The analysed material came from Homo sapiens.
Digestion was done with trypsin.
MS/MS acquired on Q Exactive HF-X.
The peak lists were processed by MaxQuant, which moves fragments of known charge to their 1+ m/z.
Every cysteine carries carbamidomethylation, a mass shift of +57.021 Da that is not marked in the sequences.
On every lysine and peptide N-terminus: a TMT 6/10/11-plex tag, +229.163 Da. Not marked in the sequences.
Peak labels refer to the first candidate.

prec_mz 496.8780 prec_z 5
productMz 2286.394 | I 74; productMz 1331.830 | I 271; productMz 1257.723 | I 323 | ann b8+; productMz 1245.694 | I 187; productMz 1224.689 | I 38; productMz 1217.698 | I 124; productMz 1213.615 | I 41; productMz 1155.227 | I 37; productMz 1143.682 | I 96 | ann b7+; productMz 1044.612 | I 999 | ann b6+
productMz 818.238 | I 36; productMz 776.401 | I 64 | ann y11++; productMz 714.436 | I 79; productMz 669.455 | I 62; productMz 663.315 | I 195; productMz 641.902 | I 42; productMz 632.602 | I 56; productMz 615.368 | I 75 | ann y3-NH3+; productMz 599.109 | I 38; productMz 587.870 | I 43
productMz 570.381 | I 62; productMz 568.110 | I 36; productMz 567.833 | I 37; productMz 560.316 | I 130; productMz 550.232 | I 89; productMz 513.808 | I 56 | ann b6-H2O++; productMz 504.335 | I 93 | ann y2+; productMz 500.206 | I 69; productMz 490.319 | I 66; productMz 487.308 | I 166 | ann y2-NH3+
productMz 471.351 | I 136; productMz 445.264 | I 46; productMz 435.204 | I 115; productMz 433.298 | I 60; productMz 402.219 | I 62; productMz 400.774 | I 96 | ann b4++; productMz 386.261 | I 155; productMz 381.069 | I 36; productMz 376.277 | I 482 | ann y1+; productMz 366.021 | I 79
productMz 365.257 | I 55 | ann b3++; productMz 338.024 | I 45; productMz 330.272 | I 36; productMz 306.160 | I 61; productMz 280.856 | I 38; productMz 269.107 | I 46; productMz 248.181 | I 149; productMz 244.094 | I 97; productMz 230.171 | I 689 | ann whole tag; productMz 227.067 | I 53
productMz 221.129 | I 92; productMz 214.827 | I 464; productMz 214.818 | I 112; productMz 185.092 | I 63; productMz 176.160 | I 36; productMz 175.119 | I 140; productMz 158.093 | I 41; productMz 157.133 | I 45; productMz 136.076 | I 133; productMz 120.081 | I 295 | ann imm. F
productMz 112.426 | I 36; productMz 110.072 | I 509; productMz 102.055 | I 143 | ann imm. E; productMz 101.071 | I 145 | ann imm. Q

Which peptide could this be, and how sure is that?
KAAAEDVNVTFEDQQK
Probability: 99%
Close rivals: none in contention

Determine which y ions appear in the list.
y1, y2 and y11.

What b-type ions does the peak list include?
b3, b4, b6, b7 and b8.

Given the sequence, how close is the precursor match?
The theoretical m/z is 496.8778, which gives an error of +0.4 ppm.